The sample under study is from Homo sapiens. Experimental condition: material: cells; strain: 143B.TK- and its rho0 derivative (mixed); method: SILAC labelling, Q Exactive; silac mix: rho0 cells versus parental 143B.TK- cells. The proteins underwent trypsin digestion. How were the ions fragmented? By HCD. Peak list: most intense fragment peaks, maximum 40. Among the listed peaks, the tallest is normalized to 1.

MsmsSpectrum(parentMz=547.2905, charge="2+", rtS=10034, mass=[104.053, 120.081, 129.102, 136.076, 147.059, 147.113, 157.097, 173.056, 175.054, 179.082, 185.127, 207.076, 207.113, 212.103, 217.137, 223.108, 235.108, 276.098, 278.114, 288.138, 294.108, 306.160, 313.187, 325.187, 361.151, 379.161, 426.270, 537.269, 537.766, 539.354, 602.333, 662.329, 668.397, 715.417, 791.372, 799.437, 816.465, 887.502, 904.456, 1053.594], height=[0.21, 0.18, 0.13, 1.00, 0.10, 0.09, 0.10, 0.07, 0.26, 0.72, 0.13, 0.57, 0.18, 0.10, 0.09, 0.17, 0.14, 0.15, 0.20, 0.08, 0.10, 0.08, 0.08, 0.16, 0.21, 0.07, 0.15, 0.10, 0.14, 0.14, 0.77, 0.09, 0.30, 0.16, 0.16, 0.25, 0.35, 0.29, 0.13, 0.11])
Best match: (+43.01)-YATLPNIMK (confidence 0.99)
Modified residues: carbamylation on the N-terminus
Protein: Electron transfer flavoprotein subunit beta (ETFB, P38117)
Organism: Homo sapiens
Observed mass: 1092.566 Da
What each peak is: 136.08 is immonium Y, 602.33 is y5, 179.08 is a1, 207.08 is b1, 816.47 is y7, 887.50 is y8, 799.44 is y7-NH3, 361.15 is b3-H2O, 104.05 is immonium M, 278.11 is b2, 325.19 is internal LPN, 715.42 is y6, 129.10 is y1-H2O, 212.10 is internal PN, 147.11 is y1, 379.16 is b3